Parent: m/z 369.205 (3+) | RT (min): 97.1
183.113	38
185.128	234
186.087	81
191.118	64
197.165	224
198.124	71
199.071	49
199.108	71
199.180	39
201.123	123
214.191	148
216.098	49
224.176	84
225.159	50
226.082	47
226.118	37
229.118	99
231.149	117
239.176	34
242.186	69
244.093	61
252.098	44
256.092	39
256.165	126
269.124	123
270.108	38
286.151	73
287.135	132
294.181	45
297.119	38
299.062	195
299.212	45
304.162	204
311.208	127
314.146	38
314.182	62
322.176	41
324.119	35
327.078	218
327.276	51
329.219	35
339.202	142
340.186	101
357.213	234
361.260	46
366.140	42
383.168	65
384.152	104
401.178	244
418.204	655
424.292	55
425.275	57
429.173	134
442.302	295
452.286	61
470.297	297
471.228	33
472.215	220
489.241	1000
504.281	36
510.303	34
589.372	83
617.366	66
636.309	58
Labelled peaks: 304.162 is y2, 418.204 is y3, 489.241 is y4, 636.309 is y5, 242.186 is b2, 357.213 is b3, 470.297 is b4, 617.366 is b5, 286.151 is y2-H2O, 287.135 is y2-NH3, 401.178 is y3-NH3, 471.228 is y4-H2O, 472.215 is y4-NH3, 224.176 is b2-H2O, 225.159 is b2-NH3, 339.202 is b3-H2O, 340.186 is b3-NH3, 452.286 is b4-H2O, 214.191 is a2, 329.219 is a3, 442.302 is a4, 589.372 is a5, 186.087 is internal-AN, 201.123 is internal-LD-CO, 216.098 is internal-NE-CO, 226.082 is internal-NE-H2O, 229.118 is internal-LD, 244.093 is internal-NE
Matches: {"KLDLFANER": 0.99}
Chemical formula: C49H80N14O15; Calculated monoisotopic mass: 1104.5928 Da; Intensity explained: 63%; Bonds covered: 6 of 8; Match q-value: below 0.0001; Protein match: Fructose-1,6-bisphosphatase class 1 (fbp, Q8KFG8); Residues: 67-75; Precursor neutral mass: 1104.593 Da; Residues whose order the peaks leave open: K1-L2, E8-R9

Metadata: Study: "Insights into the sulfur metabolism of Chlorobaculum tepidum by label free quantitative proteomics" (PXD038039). The specimen is from Chlorobaculum tepidum TLS. Conditions of this sample: material: whole cell lysate; time: 20 hours post incubation. Cleavage enzyme: trypsin. These are HCD spectra.